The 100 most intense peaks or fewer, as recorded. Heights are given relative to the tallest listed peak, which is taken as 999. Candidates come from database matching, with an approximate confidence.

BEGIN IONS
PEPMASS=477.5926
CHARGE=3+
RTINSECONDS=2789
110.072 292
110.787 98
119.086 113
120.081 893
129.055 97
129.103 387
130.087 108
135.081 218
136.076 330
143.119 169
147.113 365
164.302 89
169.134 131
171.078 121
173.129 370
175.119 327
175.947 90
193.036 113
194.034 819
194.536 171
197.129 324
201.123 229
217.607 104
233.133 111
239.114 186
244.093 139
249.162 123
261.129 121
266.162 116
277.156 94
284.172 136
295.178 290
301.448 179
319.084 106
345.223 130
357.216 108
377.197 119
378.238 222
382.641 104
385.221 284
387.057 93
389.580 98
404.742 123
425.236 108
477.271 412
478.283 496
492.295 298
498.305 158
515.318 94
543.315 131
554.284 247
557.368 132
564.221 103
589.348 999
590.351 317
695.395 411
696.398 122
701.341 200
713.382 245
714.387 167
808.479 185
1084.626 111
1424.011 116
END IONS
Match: KVEINEEPFGIR
Chance of being right: 99%
Modified residues: none
Elemental formula: C64H103N17O20
Matched intensity: 27%
Cleavages seen: 6 of 11
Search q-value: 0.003
Taxon: Danio rerio
Neutral mass: 1429.756 Da
Termini: one end was not made by the enzyme
Explained peaks: [(120.081, "Imm-F"), (175.119, "y_1"), (295.178, "y_5^2"), (345.223, "y_3"), (357.216, "b_3"), (492.295, "y_4"), (589.348, "y_5"), (590.351, "y_5 M+1"), (713.382, "b_6"), (714.387, "b_6 M+1")]

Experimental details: Sample species: Danio rerio. Sample conditions: material: gastrointestinal tract. Peptides were generated by digestion with trypsin. Fragmentation by HCD; spectra measured on Q Exactive HF.